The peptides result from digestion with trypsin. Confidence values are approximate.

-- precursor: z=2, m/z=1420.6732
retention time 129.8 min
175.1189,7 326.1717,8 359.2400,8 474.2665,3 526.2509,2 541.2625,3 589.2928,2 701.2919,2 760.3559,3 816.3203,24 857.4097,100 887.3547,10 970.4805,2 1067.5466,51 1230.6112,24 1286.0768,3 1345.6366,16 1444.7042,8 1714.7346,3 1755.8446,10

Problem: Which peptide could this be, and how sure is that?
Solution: VVAPLDTNC[Carbamidomethyl]DPDVVDYPIPGNDDAIR
Estimated probability: 0.99
Alternatives: -

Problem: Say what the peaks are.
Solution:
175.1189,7[y1] 326.1717,8[int PLD] 359.2400,8[y3] 474.2665,3[y4] 526.2509,2[int PDVVD] 541.2625,3[int PLDTN] 589.2928,2[y5] 701.2919,2[int PLDTNC[Carbamidomethyl]] 760.3559,3[y7] 816.3203,24[?] 857.4097,100[y8] 887.3547,10[?] 970.4805,2[?] 1067.5466,51[y10] 1230.6112,24[y11] 1286.0768,3[y23^2+] 1345.6366,16[y12] 1444.7042,8[y13] 1714.7346,3[?] 1755.8446,10[y16]

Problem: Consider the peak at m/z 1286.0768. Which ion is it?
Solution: That's y23^2+ at m/z 1286.0768, in other words the last 23 residues (PLDTNCDPDVVDYPIPGNDDAIR), charge 2+.